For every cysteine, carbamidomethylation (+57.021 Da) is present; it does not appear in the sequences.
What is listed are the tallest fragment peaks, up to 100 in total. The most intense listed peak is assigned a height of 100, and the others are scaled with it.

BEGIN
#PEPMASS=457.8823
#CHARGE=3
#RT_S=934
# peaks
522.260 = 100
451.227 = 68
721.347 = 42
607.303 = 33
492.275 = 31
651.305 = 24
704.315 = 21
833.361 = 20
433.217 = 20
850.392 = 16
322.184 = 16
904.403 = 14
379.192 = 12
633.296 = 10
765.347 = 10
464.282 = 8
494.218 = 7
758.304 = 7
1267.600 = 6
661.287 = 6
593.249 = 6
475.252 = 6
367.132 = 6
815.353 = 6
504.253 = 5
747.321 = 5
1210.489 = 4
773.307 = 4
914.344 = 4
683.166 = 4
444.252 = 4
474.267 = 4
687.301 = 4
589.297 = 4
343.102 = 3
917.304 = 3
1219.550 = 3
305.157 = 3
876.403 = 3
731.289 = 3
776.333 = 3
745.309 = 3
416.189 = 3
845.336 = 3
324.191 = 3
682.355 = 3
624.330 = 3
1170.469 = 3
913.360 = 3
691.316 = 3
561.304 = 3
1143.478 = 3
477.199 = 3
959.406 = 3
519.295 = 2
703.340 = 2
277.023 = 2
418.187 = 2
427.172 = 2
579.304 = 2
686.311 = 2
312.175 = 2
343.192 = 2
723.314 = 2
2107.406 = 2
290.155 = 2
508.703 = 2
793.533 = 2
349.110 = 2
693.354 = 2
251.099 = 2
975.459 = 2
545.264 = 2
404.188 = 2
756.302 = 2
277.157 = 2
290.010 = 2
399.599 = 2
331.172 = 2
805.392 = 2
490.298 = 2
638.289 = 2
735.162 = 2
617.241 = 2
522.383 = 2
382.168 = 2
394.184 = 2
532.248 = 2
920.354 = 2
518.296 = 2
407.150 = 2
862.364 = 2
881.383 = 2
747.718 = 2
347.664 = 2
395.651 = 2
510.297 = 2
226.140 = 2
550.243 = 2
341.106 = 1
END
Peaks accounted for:
322.18 → y2
451.23 → y3
522.26 → y4
651.31 → y5
765.35 → y6
379.19 → b3
492.28 → b4
607.30 → b5
721.35 → b6
850.39 → b7
305.16 → y2-NH3
433.22 → y3-H2O
504.25 → y4-H2O
633.30 → y5-H2O
862.36 → y7-H2O
474.27 → b4-H2O
475.25 → b4-NH3
589.30 → b5-H2O
703.34 → b6-H2O
704.32 → b6-NH3
833.36 → b7-NH3
904.40 → b8-NH3
464.28 → a4
693.35 → a6
251.10 → SY internal
Proposed peptides:
1) KSYIDNEAEFR | 0.99
Calculated monoisotopic mass: 1370.6466 Da
Matched intensity: 70%
Backbone bonds with an ion: 7 of 10
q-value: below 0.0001
Taxon: Periconia digitata

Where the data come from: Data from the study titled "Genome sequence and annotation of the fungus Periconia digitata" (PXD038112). The sample was obtained from Periconia digitata. Sample conditions: strain: Y3 (CNCM I-4278); material: mycelium. Proteins were digested with trypsin. Acquired on timsTOF Pro.